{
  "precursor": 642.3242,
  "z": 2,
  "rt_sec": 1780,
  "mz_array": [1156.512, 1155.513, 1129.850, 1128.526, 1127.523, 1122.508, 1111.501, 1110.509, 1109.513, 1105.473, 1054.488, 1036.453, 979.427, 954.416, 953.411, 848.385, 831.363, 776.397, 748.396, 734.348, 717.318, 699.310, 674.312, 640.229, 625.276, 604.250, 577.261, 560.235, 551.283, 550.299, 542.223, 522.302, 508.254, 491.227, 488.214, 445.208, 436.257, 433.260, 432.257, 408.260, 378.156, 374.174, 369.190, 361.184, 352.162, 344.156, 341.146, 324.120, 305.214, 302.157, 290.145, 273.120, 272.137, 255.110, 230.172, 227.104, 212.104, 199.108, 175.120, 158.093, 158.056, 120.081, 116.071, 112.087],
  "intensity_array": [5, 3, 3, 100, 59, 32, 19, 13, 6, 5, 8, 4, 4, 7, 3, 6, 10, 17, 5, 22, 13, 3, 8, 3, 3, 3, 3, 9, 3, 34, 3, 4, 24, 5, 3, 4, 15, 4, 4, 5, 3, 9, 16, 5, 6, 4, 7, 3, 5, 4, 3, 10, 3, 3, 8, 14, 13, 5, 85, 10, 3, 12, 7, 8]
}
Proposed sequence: [TMTpro]-MNPEFADR (0.99)
Modified residues: a TMTpro tag on the N-terminus
Molecular formula: C49[13C]7H87N13[15N]2O17S
Monoisotopic mass: 1282.6301 Da
Error: +2.9 ppm
Bond coverage: 6 of 7
Protein's organism: Mus musculus
Residues the ladder does not order: P3-E4
Fragment assignments:
  175.120 y(1)
  290.145 y(2)
  361.184 y(3)
  508.254 y(4)
  734.348 y(6)
  848.385 y(7)
  436.257 b(1)
  550.299 b(2)
  776.397 b(4)
  158.093 y(1)-17
  272.137 y(2)-18
  273.120 y(2)-17
  344.156 y(3)-17
  491.227 y(4)-17
  717.318 y(6)-17
  831.363 y(7)-17
  408.260 a(1)
  522.302 a(2)
  748.396 a(4)
  199.108 internal PE-28
  212.104 internal NP
  227.104 internal PE
  341.146 internal NPE
  374.174 internal PEF
  445.208 internal PEFA
  488.214 internal NPEF
  560.235 internal PEFAD
  112.087 R-17 immonium
  120.081 F immonium
  305.214 tag ion

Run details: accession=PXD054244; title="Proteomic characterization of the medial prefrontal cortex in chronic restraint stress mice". This sample is of Mus musculus origin. Experimental condition: material: medial prefrontal cortex. The protein sample was treated with trypsin for digestion. Instrument: Orbitrap Fusion Lumos.